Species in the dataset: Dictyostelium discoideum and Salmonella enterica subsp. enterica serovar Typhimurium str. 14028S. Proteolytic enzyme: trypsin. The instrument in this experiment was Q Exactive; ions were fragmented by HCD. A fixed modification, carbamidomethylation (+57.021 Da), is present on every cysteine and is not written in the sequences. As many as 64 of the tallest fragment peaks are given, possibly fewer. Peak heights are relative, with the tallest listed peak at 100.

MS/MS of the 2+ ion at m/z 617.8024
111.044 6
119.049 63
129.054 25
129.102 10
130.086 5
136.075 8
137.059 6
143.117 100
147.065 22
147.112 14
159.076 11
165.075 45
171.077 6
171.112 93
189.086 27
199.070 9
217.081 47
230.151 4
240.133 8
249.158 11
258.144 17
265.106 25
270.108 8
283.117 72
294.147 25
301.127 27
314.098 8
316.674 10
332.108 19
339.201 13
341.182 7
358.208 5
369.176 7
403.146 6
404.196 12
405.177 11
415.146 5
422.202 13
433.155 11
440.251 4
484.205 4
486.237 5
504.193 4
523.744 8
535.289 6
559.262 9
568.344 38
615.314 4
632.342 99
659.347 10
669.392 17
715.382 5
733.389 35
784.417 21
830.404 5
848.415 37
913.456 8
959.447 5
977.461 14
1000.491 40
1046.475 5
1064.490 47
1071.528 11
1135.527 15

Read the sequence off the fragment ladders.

The precursor m/z of 617.8024 at charge 2+ translates to a neutral mass of 1233.590 Da.

We read the y series from the C-terminus, starting from water plus a proton (19.018):
y1 147.112: +128.094 = K
y2 294.147: +147.035 = M(+15.99)
y3 422.202: +128.055 = Q
y4 535.289: +113.087 = L/I
y5 632.342: +97.053 = P
y6 733.389: +101.047 = T
y7 848.415: +115.026 = D
y8 977.461: +129.046 = E
y9 1064.490: +87.029 = S
y10 1135.527: +71.037 = A
Subtract the last y ion from the whole peptide (MH+): 99.07 = V

Start at 1.007 (a proton) and follow the b series from the N-terminus:
b2 171.112: +170.105 = possibly A + V, or G + L/I (order not shown)
b3 258.144: +87.032 = S

Matched to VASEDTPLQM[Oxidation]K, 1233.591 Da calc. The mass differences alone cannot distinguish L from I.

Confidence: near certain
Labelled peaks: 147.112 [y1], 294.147 [y2], 422.202 [y3], 535.289 [y4], 632.342 [y5], 316.674 [y5++], 733.389 [y6], 848.415 [y7], 977.461 [y8], 1064.490 [y9], 1135.527 [y10], 171.112 [b2], 258.144 [b3], 129.102 [y1-H2O], 130.086 [y1-NH3], 358.208 [y3-CH4SO], 404.196 [y3-H2O], 405.177 [y3-NH3], 568.344 [y5-CH4SO], 615.314 [y5-NH3], 669.392 [y6-CH4SO], 715.382 [y6-H2O], 784.417 [y7-CH4SO], 830.404 [y7-H2O], 913.456 [y8-CH4SO], 959.447 [y8-H2O], 1000.491 [y9-CH4SO], 1046.475 [y9-H2O], 523.744 [y9-H2O++], 1071.528 [y10-CH4SO], 559.262 [y10-H2O++], 240.133 [b3-H2O], 369.176 [b4-H2O], 484.205 [b5-H2O], 143.117 [a2], 230.151 [a3], 159.076 [internal AS], 189.086 [internal SE-CO], 199.070 [internal SE-H2O], 217.081 [internal SE], 314.098 [internal SED-H2O], 332.108 [internal SED], 339.201 [internal PLQ], 403.146 [internal ASED], 433.155 [internal SEDT], 440.251 [internal TPLQ], 486.237 [internal PLQM[Oxidation]]